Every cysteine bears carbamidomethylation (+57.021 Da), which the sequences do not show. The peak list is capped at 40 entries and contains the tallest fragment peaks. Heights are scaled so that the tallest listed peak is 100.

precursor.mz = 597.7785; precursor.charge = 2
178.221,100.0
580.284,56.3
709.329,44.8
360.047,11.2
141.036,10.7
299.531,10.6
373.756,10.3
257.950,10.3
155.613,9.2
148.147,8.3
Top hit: (ac)-SNK(gg)EGSGGFR [0.60]; alternatively another sequence or form [0.40]
Precursor neutral mass: 1193.542 Da
Labelled peaks:
178.221,100.0 (unknown)
580.284,56.3 (y6)
709.329,44.8 (y7)
360.047,11.2 (unknown)
141.036,10.7 (unknown)
299.531,10.6 (unknown)
373.756,10.3 (unknown)
257.950,10.3 (unknown)
155.613,9.2 (unknown)
148.147,8.3 (unknown)

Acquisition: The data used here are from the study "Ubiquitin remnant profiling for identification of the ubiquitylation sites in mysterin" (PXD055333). Taxonomy: Homo sapiens. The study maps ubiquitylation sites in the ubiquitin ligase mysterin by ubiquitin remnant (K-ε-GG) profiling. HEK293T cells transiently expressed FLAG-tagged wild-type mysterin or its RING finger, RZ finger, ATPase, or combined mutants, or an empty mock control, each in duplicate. Recorded for this sample: strain: HEK293T; material: cells; genotype: mysterin RZ finger mutant (H4509A) overexpression; extract: K-ε-GG ubiquitin remnant peptide enrichment. Proteins were cut into peptides with trypsin. Peptides were fragmented with HCD and the spectra were recorded on Orbitrap Fusion Lumos.